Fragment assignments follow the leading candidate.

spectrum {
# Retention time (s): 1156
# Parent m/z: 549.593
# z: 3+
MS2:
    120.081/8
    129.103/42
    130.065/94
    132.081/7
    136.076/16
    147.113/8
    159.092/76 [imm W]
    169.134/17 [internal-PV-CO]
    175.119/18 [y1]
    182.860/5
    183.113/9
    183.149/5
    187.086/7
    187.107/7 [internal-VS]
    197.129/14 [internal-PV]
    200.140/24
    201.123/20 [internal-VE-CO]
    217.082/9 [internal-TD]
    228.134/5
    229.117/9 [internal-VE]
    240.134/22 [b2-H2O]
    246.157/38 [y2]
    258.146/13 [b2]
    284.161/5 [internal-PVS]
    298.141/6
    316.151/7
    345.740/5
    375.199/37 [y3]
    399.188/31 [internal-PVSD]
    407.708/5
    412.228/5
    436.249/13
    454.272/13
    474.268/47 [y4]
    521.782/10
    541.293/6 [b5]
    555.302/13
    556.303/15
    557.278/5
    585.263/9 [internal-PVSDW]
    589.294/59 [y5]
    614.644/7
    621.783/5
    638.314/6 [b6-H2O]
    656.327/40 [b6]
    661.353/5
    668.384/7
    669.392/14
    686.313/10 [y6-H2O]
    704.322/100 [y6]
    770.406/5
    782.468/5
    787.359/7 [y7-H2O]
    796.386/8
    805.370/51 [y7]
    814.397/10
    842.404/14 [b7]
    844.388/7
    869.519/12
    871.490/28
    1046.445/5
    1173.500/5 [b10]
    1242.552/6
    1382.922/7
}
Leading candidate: KEPVSDWTDDVEAR (0.99)
Elemental formula: C70H107N19O27 | Backbone bonds with an ion: 10 of 13 | Protein match: Pyruvate kinase 1 (CDC19, P00549) | Residues: 446-459 | Observed mass: 1645.757 Da | Order not fixed by the main ion series: K1-E2, P3-S5

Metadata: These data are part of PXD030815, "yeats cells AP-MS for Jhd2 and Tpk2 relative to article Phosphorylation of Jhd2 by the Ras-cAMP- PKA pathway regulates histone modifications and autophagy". The sample under study is from Saccharomyces cerevisiae. The sample: material: affinity-purified protein complexes from cell lysate; medium: YPD rich medium; time: grown to OD600 1.0; extract: anti-FLAG or IgG bead affinity purification, on-bead trypsin digest. The protease here was trypsin. Mass spectrometer: Q Exactive HF. Fragmentation method: HCD.